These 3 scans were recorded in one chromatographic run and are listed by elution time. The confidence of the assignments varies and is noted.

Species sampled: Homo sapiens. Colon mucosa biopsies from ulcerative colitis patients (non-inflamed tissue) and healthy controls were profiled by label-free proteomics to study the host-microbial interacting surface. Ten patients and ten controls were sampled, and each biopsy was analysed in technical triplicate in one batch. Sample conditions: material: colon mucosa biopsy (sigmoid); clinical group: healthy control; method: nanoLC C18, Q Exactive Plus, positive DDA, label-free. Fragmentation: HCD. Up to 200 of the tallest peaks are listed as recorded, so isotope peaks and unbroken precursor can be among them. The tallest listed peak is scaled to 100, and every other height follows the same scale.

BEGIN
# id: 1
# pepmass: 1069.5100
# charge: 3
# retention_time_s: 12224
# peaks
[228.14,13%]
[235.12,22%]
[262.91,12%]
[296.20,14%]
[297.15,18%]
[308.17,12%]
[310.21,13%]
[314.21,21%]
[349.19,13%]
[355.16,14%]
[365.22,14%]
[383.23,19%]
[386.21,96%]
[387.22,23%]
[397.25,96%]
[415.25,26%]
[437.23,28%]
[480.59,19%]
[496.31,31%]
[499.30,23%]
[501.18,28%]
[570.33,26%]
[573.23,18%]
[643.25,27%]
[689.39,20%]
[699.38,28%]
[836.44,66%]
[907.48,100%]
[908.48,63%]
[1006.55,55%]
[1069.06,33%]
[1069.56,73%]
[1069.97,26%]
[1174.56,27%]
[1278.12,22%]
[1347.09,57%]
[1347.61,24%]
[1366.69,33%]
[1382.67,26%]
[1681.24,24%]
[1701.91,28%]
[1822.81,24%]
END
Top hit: SILTVSEEEWN(deam)TGETYTC(cam)VVAHEALPNR
How sure: toss-up
Close rivals: SILTVSEEEWNTGETYTC(cam)VVAHEALPNR isolated at M+1 [long shot]
Deamidation and a 13C precursor both add about 1 Da.
Interpreted peaks (top candidate): b3-H2O 296.20, int(VAH) 308.17, b3 314.21, y3 386.21, y3 iso1 387.22, b4-H2O 397.25, b4 415.25, b5-H2O 496.31, y4 499.30, y5 570.33, y6 699.38, y7 836.44, y8 907.48, y8 iso1 908.48, y9 1006.55, b10 1174.56, y23++ 1347.09, y12 1366.69, b16-H2O 1822.81

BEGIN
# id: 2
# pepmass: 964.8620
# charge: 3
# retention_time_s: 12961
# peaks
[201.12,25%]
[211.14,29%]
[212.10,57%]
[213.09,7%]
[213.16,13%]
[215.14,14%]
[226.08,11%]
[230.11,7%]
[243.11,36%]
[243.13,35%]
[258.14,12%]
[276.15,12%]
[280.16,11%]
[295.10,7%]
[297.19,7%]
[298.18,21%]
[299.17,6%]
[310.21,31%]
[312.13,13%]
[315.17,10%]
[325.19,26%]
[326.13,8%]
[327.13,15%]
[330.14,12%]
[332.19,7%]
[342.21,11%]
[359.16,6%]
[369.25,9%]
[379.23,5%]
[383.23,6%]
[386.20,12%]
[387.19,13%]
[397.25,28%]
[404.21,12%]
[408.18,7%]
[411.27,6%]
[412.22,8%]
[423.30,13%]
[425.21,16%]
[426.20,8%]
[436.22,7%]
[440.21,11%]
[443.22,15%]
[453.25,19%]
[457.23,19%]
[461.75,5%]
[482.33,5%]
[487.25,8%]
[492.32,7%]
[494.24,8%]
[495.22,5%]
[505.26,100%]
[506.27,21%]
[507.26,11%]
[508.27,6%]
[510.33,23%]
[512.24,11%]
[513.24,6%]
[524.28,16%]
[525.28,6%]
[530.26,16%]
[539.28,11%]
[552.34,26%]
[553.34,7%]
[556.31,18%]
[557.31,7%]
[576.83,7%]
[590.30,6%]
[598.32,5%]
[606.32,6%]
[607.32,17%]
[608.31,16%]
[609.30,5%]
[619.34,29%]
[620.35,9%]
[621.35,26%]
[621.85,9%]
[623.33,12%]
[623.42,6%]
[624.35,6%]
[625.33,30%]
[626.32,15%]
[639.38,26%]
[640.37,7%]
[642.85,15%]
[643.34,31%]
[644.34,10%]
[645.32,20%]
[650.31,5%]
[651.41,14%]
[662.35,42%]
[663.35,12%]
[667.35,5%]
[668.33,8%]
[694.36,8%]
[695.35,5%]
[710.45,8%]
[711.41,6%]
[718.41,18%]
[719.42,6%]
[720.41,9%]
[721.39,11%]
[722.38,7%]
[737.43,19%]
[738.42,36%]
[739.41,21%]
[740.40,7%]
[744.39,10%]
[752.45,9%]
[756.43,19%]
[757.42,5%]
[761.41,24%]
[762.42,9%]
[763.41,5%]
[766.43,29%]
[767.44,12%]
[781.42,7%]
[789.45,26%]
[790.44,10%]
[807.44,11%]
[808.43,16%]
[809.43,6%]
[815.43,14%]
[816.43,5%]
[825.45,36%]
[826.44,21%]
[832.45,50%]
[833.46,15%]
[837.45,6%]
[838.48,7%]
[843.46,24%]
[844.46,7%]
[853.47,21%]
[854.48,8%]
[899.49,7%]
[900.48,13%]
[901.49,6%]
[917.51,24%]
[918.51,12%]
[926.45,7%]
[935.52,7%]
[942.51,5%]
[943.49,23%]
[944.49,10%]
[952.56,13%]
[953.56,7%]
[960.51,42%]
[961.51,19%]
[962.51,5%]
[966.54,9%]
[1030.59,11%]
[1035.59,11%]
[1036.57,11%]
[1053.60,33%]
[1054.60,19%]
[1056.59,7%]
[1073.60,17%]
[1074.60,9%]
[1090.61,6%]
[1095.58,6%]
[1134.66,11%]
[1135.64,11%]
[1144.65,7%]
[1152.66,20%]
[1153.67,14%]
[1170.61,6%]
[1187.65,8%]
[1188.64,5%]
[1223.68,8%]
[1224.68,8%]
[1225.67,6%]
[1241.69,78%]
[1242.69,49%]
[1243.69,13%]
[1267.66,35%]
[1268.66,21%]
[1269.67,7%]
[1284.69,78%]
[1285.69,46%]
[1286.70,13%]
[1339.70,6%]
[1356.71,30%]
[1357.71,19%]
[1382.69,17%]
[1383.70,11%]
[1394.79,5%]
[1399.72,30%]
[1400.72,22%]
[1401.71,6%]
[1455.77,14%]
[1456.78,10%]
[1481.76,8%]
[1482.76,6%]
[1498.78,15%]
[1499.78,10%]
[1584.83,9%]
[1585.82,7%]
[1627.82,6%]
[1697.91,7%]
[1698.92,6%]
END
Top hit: TVNQSLLSPLVLEVDPNIQAVR(cit)TQEK
How sure: near certain
Precursor mass error: +1.3 ppm
Residues whose order the peaks leave open: T1-V2, P9-L10, E25-K26
Interpreted peaks: b2 201.12, int(PL) 211.14, int(PN) 212.10, int(DP) 213.09, int(LV) 213.16, int(LE-CO) 215.14, int(TQ) 230.11, int(NQ) 243.11, int(LE) 243.13, y2-H2O 258.14, y2 276.15, int(LSP-H2O) 280.16, int(LSP) 298.18, int(QAV) 299.17, int(PLV) 310.21, int(NQS-H2O) 312.13, b3 315.17, int(PNI) 325.19, int(DPN) 327.13, int(NQS) 330.14, int(TQE) 359.16, y3-H2O 386.20, y3-NH3 387.19, int(SPLV) 397.25, y3 404.21, int(PLVL) 423.30, b4-NH3 426.20, int(DPNI) 440.21, b4 443.22, int(PNIQ) 453.25, int(LEVD) 457.23, y4-H2O 487.25, y4 505.26, y4 iso1 506.27, b5-H2O 512.24, b5 530.26, int(PLVLE) 552.34, int(PLVLE) iso1 553.34, b6-H2O 625.33, y11++ 642.85, b6 643.34, b6 iso1 644.34, y5-NH3 645.32, int(PLVLEV) 651.41, y5 662.35, y5 iso1 663.35, y6-NH3 744.39, b7 756.43, b7 iso1 757.42, y6 761.41, y6 iso1 762.42, y7-NH3 815.43, y7-NH3 iso1 816.43, b8-H2O 825.45, y7 832.45, y7 iso1 833.46, b8 843.46, b8 iso1 844.46, y8-H2O 942.51, y8-NH3 943.49, y8-NH3 iso1 944.49, y8 960.51, y8 iso1 961.51, y8 iso2 962.51, b10-H2O 1035.59, b10-NH3 1036.57, b10 1053.60, b10 iso1 1054.60, y9 1073.60, y9 iso1 1074.60, b11-H2O 1134.66, b11-NH3 1135.64, b11 1152.66, b11 iso1 1153.67, y10-NH3 1170.61, y10 1187.65, y11-NH3 1267.66, y11-NH3 iso1 1268.66, y11-NH3 iso2 1269.67, y11 1284.69, y11 iso1 1285.69, y11 iso2 1286.70, y12-NH3 1382.69, y12-NH3 iso1 1383.70, b13 1394.79, y12 1399.72, y12 iso1 1400.72, y13-NH3 1481.76, y13-NH3 iso1 1482.76, y13 1498.78, y13 iso1 1499.78, y14 1627.82

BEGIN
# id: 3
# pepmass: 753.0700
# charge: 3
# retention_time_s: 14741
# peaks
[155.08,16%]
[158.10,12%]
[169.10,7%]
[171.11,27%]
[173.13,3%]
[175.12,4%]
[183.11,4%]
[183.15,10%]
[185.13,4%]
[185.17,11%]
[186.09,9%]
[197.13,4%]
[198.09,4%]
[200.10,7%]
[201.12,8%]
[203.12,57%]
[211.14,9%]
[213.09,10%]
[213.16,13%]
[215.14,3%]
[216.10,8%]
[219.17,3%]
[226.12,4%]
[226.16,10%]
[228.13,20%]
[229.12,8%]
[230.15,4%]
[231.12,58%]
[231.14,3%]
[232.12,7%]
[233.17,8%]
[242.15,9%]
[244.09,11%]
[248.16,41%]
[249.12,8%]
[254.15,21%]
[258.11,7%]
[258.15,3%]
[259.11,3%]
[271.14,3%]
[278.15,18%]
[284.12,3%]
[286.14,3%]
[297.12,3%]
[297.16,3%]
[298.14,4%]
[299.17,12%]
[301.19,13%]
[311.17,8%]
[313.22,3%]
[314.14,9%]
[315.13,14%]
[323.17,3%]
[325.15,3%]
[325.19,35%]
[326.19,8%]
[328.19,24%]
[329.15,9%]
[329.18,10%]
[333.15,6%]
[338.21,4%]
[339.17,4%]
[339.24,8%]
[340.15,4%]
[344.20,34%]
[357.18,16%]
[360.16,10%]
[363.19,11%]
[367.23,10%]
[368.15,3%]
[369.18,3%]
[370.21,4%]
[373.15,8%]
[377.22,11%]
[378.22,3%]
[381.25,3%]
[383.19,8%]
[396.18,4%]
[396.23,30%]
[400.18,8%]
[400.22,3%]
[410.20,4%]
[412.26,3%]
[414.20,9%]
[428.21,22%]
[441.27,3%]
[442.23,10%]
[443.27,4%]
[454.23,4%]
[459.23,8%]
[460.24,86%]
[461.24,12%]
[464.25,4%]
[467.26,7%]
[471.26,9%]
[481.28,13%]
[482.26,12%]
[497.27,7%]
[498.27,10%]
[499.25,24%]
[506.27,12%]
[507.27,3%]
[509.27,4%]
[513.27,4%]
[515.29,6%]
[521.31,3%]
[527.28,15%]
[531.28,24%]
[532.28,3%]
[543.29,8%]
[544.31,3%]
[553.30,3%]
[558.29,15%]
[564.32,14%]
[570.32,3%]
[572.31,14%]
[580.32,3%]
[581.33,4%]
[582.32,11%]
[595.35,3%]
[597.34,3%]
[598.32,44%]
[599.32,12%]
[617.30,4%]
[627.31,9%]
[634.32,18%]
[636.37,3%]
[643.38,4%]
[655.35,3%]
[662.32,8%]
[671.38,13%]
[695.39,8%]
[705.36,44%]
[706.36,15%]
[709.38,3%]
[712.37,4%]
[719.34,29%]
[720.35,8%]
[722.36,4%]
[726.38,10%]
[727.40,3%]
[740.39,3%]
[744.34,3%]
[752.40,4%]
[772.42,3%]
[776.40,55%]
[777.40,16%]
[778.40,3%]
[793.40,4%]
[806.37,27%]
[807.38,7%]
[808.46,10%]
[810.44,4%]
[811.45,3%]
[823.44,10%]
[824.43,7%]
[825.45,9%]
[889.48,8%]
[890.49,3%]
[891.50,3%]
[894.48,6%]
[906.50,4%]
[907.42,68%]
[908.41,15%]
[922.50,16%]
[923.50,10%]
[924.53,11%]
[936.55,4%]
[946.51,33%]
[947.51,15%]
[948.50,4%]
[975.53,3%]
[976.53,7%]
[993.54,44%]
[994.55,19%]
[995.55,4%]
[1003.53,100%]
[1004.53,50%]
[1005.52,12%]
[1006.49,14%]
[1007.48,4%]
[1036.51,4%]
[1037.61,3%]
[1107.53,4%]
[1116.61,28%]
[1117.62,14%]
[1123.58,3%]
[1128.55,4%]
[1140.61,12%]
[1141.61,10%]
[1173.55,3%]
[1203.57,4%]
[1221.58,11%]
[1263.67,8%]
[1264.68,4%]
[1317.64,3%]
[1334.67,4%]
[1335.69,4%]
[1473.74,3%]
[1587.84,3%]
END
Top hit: VAAGDLAPINAFIGGLAAQEVMK isolated at M+1
How sure: very likely
Residues whose order the peaks leave open: V1-A2, P8-I9, M22-K23
Interpreted peaks: b2 171.11, int(AAG) 200.10, int(IGG) 228.13, b3 242.15, int(AGD) 244.09, int(AAQ) 271.14, y2 278.15, int(GDL) 286.14, b4 299.17, int(AAGD) 315.13, int(PIN) 325.19, int(PIN) iso1 326.19, int(AQE) 329.15, int(NAF) 333.15, int(QEV-H2O) 339.17, int(QEV) 357.18, int(EVM) 360.16, y3 377.22, int(APIN) 396.23, int(AAQE) 400.18, b5 414.20, int(AQEV) 428.21, y4 506.27, y4 iso1 507.27, b6-H2O 509.27, b6 527.28, int(PINAF) 543.29, b7 598.32, b7 iso1 599.32, y5-NH3 617.30, y5 634.32, y6 705.36, y6 iso1 706.36, y15-H2O++ 772.42, y7 776.40, y7 iso1 777.40, y7 iso2 778.40, b9 808.46, y8 889.48, b10 922.50, b10 iso1 923.50, y9 946.51, y9 iso1 947.51, b11-H2O 975.53, b11-H2O iso1 976.53, b11 993.54, b11 iso1 994.55, b11 iso2 995.55, y10 1003.53, y10 iso1 1004.53, y11 1116.61, y11 iso1 1117.62, b12-NH3 1123.58, b12 1140.61, b12 iso1 1141.61, y12 1263.67, y12 iso1 1264.68